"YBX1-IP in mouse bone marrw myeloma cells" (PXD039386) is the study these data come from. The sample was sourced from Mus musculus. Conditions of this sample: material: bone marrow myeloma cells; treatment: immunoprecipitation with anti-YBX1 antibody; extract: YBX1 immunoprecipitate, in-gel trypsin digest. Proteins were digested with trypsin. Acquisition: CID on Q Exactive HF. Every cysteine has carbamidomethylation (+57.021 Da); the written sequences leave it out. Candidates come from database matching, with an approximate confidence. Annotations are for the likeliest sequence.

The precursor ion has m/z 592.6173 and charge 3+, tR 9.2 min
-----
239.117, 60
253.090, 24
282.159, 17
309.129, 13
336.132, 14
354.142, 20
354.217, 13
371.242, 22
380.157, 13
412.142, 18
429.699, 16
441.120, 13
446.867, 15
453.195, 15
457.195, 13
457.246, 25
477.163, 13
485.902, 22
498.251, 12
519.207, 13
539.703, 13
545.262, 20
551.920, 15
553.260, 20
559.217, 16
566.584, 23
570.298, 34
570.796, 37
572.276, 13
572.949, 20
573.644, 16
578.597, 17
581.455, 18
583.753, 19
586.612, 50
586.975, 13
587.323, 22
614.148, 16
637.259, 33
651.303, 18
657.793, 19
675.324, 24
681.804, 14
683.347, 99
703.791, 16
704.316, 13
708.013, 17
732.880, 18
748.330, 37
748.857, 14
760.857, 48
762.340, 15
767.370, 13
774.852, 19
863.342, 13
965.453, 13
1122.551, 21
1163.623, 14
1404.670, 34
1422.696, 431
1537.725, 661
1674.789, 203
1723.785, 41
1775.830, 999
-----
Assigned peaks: y3 +PVR (371.242), y7²⁺ (457.246), y9²⁺ +PE (570.298), y11²⁺ +PE (683.347), y12 +G (1422.696), y13 +D (1537.725), y14 +H (1674.789), b2 +TH (239.117), b3 +D (354.142), b6 +GPE (637.259), b8 +PE (863.342), y3-NH3 (354.217), y9-NH3 (1122.551), y12-H2O (1404.670), y13-NH3²⁺ (760.857), b3-H2O (336.132), precursor-H2O³⁺ (586.612), precursor (1775.830), y9²⁺ M+1 (570.796)
Peptide candidates:
1. THDGPEPEREQEPVR - 0.99
Calculated mass: 1774.8234 Da; Error: +3.7 ppm; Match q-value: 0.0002; Protein's organism: Mus musculus; Neutral mass: 1774.830 Da